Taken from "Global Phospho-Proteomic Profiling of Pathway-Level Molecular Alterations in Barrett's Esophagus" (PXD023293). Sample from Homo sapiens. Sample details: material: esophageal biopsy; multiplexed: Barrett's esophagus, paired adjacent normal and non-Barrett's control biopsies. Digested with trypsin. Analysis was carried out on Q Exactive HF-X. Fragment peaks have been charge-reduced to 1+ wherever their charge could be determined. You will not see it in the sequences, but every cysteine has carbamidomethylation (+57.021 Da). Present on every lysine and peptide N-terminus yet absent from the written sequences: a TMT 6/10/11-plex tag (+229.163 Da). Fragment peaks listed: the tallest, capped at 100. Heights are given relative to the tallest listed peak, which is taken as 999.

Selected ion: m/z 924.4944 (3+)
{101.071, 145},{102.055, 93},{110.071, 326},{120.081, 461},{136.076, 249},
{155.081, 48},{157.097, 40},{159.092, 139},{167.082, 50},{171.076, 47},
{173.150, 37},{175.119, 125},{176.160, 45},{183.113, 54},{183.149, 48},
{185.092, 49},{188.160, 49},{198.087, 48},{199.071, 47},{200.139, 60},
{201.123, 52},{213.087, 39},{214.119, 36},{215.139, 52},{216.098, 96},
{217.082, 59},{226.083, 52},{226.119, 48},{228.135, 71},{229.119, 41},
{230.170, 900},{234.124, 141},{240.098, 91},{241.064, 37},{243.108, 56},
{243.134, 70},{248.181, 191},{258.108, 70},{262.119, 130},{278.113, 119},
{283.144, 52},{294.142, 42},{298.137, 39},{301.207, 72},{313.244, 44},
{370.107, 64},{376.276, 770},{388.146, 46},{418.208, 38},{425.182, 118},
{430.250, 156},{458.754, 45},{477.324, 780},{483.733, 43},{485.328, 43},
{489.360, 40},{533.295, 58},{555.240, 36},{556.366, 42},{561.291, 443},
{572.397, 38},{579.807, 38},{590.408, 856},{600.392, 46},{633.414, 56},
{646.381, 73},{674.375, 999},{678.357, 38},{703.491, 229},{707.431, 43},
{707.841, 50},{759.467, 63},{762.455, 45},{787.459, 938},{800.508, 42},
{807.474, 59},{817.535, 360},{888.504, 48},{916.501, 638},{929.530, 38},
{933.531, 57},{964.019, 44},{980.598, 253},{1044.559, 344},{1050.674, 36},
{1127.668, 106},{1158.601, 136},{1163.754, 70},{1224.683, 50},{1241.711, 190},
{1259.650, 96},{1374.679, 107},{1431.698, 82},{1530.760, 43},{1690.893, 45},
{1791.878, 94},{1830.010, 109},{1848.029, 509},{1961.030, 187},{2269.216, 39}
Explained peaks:
376.28 → y1
477.32 → y2
590.41 → y3
703.49 → y4
817.54 → y5
980.60 → y6
1127.67 → y7
1241.71 → y8
301.21 → b1
430.25 → b2
561.29 → b3
674.38 → b4
787.46 → b5
916.50 → b6
1044.56 → b7
1158.60 → b8
1259.65 → b9
1374.68 → b10
1431.70 → b11
1530.76 → b12
1791.88 → b14
572.40 → y3-H2O
800.51 → y5-NH3
1224.68 → y8-NH3
533.30 → a3
646.38 → a4
759.47 → a5
888.50 → a6
157.10 → int. GV
198.09 → int. NT-H2O
199.07 → int. TD-H2O
200.14 → int. NI-CO
214.12 → int. VN
215.14 → int. LT
216.10 → int. NT
217.08 → int. TD
228.14 → int. NI
234.12 → int. NF-CO
240.10 → int. EQ-H2O
243.11 → int. QN
243.13 → int. IE
258.11 → int. EQ
262.12 → int. NF
278.11 → int. YN
388.15 → int. NTDG
418.21 → int. GVNF
425.18 → int. NFY
101.07 → imm. Q
102.06 → imm. E
120.08 → imm. F
136.08 → imm. Y
230.17 → tag ion
Possible identities:
  AEMIIEQNTDGVNFYNILTK - near certain, 99%
Modified residues: only the fixed ones | Chemical formula: C118[13C]8H201N27[15N]2O38S | Share of listed intensity explained: 76% | Backbone bonds with an ion: 19 of 19 | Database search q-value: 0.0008 | Species: Homo sapiens